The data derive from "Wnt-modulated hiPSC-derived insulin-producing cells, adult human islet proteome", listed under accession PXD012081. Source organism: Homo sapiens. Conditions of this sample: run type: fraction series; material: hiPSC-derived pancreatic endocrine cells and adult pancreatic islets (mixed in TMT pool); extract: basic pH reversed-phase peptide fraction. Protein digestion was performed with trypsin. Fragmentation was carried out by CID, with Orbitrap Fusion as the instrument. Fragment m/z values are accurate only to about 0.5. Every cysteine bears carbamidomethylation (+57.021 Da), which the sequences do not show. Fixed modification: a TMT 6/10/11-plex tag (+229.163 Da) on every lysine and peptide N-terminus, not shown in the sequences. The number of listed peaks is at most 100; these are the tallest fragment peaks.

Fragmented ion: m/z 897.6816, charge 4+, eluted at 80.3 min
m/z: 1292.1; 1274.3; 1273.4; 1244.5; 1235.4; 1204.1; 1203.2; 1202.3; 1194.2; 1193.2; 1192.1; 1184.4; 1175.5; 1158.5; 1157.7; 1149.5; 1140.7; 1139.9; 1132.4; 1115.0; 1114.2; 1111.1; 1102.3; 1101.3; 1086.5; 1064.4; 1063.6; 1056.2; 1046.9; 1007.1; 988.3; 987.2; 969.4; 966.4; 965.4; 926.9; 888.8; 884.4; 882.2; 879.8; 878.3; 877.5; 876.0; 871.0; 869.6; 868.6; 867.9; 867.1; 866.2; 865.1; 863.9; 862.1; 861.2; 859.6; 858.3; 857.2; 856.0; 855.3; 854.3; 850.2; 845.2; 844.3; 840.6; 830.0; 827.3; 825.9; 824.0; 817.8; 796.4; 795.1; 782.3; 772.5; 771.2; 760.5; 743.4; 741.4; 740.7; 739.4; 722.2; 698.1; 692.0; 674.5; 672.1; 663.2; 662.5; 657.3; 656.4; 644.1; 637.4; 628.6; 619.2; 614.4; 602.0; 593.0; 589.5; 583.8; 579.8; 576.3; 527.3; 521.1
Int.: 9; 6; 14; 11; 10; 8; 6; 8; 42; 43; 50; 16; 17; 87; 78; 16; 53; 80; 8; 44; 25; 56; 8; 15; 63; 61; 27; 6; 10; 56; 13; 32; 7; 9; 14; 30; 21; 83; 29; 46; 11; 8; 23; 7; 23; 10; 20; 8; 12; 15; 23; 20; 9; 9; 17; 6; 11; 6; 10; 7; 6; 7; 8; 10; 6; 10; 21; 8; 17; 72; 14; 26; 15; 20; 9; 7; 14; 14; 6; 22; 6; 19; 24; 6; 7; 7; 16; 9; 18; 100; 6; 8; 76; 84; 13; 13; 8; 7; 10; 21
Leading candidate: LALEDSENTASTNCDSSSEGLEKDTATQR
P(correct): 99%
Not ruled out: none in contention
PTMs: only the fixed ones
Calculated mass: 3586.6946 Da
Share of listed intensity explained: 12%
Bond coverage: 9 of 28
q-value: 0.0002
Species: Homo sapiens
Order taken from the database: L1-L3, D5-S11, S16-L21, E22-D24, T25-R29
Peak annotations:
| m/z | ion |
|---|---|
| 576.3 | y5 |
| 589.5 | y8^2 |
| 869.6 | y14^2 |
| 926.9 | y15^2 |
| 1007.1 | y16^2 |
| 1064.4 | y17^2 |
| 1115.0 | y18^2 |
| 527.3 | b3 |
| 656.4 | b4 |
| 868.6 | b14^2 |
| 657.3 | b4 isotope |